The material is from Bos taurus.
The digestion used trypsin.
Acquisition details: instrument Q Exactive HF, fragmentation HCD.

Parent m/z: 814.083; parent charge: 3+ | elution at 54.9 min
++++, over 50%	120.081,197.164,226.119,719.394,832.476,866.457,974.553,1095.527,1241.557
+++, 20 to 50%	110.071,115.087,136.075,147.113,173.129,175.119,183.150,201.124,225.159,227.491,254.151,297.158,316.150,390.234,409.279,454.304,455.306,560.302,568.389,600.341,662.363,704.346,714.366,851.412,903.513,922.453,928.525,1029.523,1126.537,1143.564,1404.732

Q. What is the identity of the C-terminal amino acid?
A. Lysine (K).

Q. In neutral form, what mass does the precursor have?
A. First m/z − 1.00728, then × 3: 2439.227 Da.

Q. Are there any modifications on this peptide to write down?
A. Negative.

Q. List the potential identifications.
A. LPMFSQFAGFDPQAALSEIATAK
ID confidence: 0.99

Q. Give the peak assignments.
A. [(147.11, "y1"), (390.23, "y4"), (719.39, "y7"), (832.48, "y8"), (903.51, "y9"), (974.55, "y10"), (600.34, "y12^2"), (704.35, "b6"), (851.41, "b7"), (922.45, "b8"), (1126.54, "b10"), (1241.56, "b11"), (201.12, "y2-NH3"), (183.15, "a2"), (226.12, "internal PQ"), (297.16, "internal PQA"), (120.08, "F immonium")]

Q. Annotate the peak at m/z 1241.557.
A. The peak at m/z 1241.557 is assigned to b11, which represents the first 11 residues (LPMFSQFAGFD), charge 1+.

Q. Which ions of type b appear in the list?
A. b6, b7, b8, b10 and b11.